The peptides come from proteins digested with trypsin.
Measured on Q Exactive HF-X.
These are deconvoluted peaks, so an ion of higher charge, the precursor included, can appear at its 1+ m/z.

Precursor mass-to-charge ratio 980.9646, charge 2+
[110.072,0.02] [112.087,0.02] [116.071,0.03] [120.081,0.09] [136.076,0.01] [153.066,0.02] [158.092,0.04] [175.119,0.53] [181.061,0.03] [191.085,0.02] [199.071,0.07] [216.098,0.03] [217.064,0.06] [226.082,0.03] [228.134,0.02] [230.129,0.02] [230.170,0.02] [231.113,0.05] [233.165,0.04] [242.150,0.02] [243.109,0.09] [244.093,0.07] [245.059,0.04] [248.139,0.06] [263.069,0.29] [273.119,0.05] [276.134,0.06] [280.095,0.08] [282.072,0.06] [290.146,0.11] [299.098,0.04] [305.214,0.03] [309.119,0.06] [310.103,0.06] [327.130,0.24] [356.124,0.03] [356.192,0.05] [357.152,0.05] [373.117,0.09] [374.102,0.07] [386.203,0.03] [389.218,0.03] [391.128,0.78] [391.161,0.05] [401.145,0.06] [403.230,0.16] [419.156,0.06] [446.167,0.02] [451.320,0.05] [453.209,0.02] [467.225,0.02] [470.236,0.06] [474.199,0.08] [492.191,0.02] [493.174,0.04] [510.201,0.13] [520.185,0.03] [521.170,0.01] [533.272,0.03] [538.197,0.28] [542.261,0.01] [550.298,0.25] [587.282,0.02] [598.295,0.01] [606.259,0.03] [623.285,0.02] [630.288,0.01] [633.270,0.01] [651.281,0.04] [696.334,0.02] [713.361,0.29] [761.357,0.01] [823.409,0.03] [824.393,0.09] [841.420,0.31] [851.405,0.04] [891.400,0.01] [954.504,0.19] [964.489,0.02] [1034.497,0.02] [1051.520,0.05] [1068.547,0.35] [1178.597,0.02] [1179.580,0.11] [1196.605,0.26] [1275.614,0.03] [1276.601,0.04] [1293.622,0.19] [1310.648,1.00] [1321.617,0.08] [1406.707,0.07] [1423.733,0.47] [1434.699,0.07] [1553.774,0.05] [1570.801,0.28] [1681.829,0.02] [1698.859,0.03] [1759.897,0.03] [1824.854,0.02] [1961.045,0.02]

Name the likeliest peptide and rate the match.
M[Oxidation]DQFINQNIQYFLDR [firm]

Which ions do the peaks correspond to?
mz,ion
112.087,immonium R-NH3
120.081,immonium F
136.076,immonium Y
158.092,y1-NH3
175.119,y1
199.071,b2-CH4SO
216.098,internal-DQ-CO
228.134,internal-IN
242.150,internal-IQ
243.109,internal-NQ
244.093,internal-DQ
245.059,b2-H2O
248.139,internal-QF-CO
263.069,b2
273.119,y2-NH3
276.134,internal-QF
290.146,y2
327.130,b3-CH4SO
356.192,internal-INQ
357.152,internal-NQN
373.117,b3-H2O
374.102,b3-NH3
386.203,y3-NH3
389.218,internal-QFI
391.128,b3
391.161,internal-DQF
403.230,y3
470.236,internal-INQN
474.199,b4-CH4SO
510.201,a4
520.185,b4-H2O
521.170,b4-NH3
533.272,y4-NH3
538.197,b4
550.298,y4
587.282,b5-CH4SO
623.285,a5
633.270,b5-H2O
651.281,b5
696.334,y5-NH3
713.361,y5
823.409,y6-H2O
824.393,y6-NH3
841.420,y6
954.504,y7
1051.520,y8-NH3
1068.547,y8
1178.597,y9-H2O
1179.580,y9-NH3
1196.605,y9
1293.622,y10-NH3
1310.648,y10
1406.707,y11-NH3
1423.733,y11
1553.774,y12-NH3
1570.801,y12
1681.829,y13-NH3
1698.859,y13